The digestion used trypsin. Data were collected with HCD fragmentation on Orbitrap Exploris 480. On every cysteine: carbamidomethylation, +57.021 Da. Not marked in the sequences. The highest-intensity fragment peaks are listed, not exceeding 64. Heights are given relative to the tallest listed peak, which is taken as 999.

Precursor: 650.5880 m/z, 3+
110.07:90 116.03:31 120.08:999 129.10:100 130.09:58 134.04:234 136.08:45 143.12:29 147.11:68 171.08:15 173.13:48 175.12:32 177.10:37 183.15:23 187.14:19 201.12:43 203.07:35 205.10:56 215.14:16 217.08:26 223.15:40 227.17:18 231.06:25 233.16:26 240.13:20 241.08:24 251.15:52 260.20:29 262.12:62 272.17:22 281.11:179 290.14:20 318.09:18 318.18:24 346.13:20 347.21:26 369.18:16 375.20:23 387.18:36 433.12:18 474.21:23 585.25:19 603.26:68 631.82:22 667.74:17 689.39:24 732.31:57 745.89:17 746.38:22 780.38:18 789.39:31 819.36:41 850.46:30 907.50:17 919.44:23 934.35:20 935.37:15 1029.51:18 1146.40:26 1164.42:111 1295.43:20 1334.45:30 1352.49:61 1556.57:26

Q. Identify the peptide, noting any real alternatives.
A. KEESEESDDDMGFGLFD - near certain

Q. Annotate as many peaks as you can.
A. y1-H2O+ (116.03) | immonium F (120.08) | y1+ (134.04) | internal GF-CO (177.10) | internal SD (203.07) | internal GF (205.10) | internal ES (217.08) | internal DD (231.06) | b2-H2O+ (240.13) | internal GFG (262.12) | y2+ (281.11) | internal SDD (318.09) | internal FGL (318.18) | b3-H2O+ (369.18) | internal GFGL (375.20) | b3+ (387.18) | internal SDDD (433.12) | b4+ (474.21) | b5-H2O+ (585.25) | b5+ (603.26) | b12-H2O++ (667.74) | b6+ (732.31) | b8+ (934.35) | b10-H2O+ (1146.40) | b10+ (1164.42) | b11+ (1295.43) | b12-H2O+ (1334.45) | b12+ (1352.49) | b14+ (1556.57)

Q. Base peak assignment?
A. Peak at m/z 120.08, assigned immonium F: the immonium ion of phenylalanine.

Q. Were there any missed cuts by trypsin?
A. Yes; the enzyme missed 1, after K1.

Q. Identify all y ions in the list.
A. y1 and y2.

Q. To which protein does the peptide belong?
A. Large ribosomal subunit protein P2 (RPLP2, P05387), residues 99 to 115 (not unique: other genes encoding it, 1).